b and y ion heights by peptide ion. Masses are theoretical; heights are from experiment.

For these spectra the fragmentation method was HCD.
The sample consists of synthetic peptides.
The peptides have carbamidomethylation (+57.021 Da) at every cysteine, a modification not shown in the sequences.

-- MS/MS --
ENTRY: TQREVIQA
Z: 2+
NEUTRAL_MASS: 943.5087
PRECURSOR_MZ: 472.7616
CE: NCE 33
# ProductMz	RelativeIntensity	ion
218.114	110	y2
230.114	30	b2
258.132	50	b4^2
307.666	90	b5^2
331.198	10	y3
364.208	20	b6^2
386.215	40	b3
515.257	200	b4
614.326	1000	b5
715.410	50	y6
727.410	790	b6
855.468	50	b7

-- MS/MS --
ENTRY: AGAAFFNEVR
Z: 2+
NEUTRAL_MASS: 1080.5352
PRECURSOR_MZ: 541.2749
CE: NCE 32
# ProductMz	RelativeIntensity	ion
129.066	310	b2
175.119	150	y1
200.103	1000	b3
271.140	280	b4
274.187	260	y2
332.674	30	y5^2
403.230	80	y3
406.208	90	y6^2
418.208	50	b5
441.727	20	y7^2
517.273	380	y4
664.341	910	y5
811.410	840	y6
882.447	360	y7
953.484	60	y8
1010.505	50	y9

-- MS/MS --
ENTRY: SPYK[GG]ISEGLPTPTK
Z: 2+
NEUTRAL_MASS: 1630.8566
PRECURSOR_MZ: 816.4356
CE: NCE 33
# ProductMz	RelativeIntensity	ion
147.113	170	y1
185.092	200	b2
248.160	100	y2
345.213	1000	y3
348.155	100	b3
446.261	90	y4
543.314	680	y5
590.293	410	b4
642.862	50	y11^2
656.398	60	y6
703.377	190	b5
713.419	190	y7
724.393	90	y12^2
772.920	160	y13^2
842.462	130	y8
919.452	50	b7
929.494	850	y9
976.473	80	b8
1042.578	710	y10
1089.557	160	b9
1284.716	220	y11
1287.658	60	b11
1447.779	140	y12

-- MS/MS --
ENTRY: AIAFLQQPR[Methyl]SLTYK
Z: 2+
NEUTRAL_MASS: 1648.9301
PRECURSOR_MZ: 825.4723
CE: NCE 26
# ProductMz	RelativeIntensity	ion
147.113	120	y1
185.128	190	b2
256.166	350	b3
310.176	250	y2
403.234	420	b4
411.224	200	y3
516.318	180	b5
567.817	140	y9^2
611.340	60	y5
624.359	200	y10^2
644.377	140	b6
670.888	90	b12^2
697.893	590	y11^2
733.412	1000	y12^2
772.435	240	b7
781.457	30	y6
789.954	80	y13^2
878.509	920	y7
1006.568	420	y8
1134.627	590	y9
1239.721	140	b11
1247.711	320	y10
1340.769	230	b12
1394.779	130	y11
1465.816	130	y12
1503.832	120	b13

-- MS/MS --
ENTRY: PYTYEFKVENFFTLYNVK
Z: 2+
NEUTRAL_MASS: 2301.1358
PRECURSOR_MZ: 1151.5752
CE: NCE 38
# ProductMz	RelativeIntensity	ion
147.113	460	y1
246.181	360	y2
261.123	1000	b2
360.224	430	y3
362.171	890	b3
523.287	510	y4
525.234	110	b4
636.372	140	y5
654.277	460	b5
737.419	160	y6
801.345	140	b6
1028.509	120	b8

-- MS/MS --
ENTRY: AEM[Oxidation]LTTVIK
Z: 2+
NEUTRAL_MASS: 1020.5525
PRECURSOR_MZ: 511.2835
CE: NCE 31
# ProductMz	RelativeIntensity	ion
147.113	410	y1
201.087	670	b2
260.197	310	y2
348.122	310	b3
359.265	120	y3
411.244	240	y7^2
460.313	250	y4
461.206	30	b4
475.765	60	y8^2
561.361	730	y5
674.445	920	y6
821.480	1000	y7
950.523	50	y8

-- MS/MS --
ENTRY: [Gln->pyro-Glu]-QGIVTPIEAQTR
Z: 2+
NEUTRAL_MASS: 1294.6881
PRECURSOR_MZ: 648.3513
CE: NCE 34
# ProductMz	RelativeIntensity	ion
175.119	30	y1
276.167	20	y2
282.145	40	b3
381.213	100	b4
404.225	20	y3
407.725	150	y7^2
458.248	50	y8^2
475.262	110	y4
482.261	180	b5
604.305	140	y5
717.389	70	y6
814.442	1000	y7
915.489	150	y8
1014.558	20	y9